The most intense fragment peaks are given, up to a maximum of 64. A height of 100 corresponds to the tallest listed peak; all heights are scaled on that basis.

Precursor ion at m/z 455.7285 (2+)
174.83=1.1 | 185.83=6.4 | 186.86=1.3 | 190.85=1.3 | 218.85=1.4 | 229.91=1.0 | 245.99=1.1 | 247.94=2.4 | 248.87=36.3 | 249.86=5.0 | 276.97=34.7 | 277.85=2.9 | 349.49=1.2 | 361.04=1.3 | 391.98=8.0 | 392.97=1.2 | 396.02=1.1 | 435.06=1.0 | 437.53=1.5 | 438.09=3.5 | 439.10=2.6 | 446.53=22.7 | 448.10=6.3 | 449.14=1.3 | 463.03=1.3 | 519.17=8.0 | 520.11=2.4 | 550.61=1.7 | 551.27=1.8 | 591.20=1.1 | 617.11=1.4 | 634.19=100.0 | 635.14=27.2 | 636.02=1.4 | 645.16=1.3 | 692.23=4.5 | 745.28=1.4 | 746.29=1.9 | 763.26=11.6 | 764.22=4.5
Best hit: FEDASITK
P(correct): 99%
PTMs: none
Theoretical neutral mass: 909.4444 Da
Matched intensity: 84%
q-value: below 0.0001
Precursor neutral mass: 909.442 Da
Order not shown by the fragments: S5-I6
Assignments: 247.94 = y2, 448.10 = y4, 519.17 = y5, 634.19 = y6, 763.26 = y7, 276.97 = b2, 391.98 = b3, 764.22 = b7, 248.87 = a2, 446.53 = precursor-H2O++, 392.97 = b3 M+1, 449.14 = y4 M+1, 520.11 = y5 M+1, 635.14 = y6 M+1

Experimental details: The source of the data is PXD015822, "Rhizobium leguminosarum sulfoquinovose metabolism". The sample derives from Rhizobium cf. leguminosarum. Conditions of this sample: material: whole cell lysate; treatment: sulfoquinovose. For digestion, trypsin was used. Spectra were acquired by CID fragmentation; the instrument was LTQ Orbitrap Elite. Fragment masses are of low resolution, good to about 0.5 m/z.